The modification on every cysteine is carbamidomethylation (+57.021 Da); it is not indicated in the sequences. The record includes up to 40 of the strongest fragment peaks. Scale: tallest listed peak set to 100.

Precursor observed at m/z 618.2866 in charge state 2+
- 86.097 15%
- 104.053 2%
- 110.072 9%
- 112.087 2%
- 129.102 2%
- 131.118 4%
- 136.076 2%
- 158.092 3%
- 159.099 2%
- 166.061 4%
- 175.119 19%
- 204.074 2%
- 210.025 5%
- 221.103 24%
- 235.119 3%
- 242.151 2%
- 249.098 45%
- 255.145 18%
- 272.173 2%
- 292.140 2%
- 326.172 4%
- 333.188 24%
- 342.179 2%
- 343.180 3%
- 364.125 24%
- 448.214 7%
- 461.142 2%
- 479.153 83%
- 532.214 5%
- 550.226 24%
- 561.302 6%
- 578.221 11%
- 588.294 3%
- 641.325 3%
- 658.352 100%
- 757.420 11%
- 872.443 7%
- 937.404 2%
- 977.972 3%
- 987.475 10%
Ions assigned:
- y1 +R, 175.119
- y3 +SA, 333.188
- y4 +D, 448.214
- y5 +L, 561.302
- y6 +P, 658.352
- y7 +V, 757.420
- y8 +D, 872.443
- y9 +D, 987.475
- b2 +(-17.03)-QH, 249.098
- b3 +D, 364.125
- b4 +D, 479.153
- b5 +V, 578.221
- y1-NH3, 158.092
- y6-NH3, 641.325
- b4-H2O, 461.142
- a2, 221.103
- a5, 550.226
- internal PLD, 326.172
- immonium L/I, 86.097
- immonium H, 110.072
- immonium R-NH3, 112.087
Best match: (-17.03)-QHDDVPLDSAR - 99%
Molecular formula: C51H78N16O20 | Calculated mass: 1234.5578 Da | Explained intensity: 86% | Bonds covered: 8 of 10 | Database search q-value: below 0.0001 | Taxon: Leishmania tarentolae | Measured neutral mass: 1234.559 Da | Residues the ladder does not order: Q1-H2, S9-A10

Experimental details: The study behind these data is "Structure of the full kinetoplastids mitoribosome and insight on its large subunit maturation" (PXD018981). Species in the dataset: Leishmania tarentolae and Trypanosoma cruzi cruzi. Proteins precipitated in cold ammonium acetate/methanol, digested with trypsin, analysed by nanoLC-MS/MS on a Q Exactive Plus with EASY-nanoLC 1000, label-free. The enzyme used for digestion was trypsin.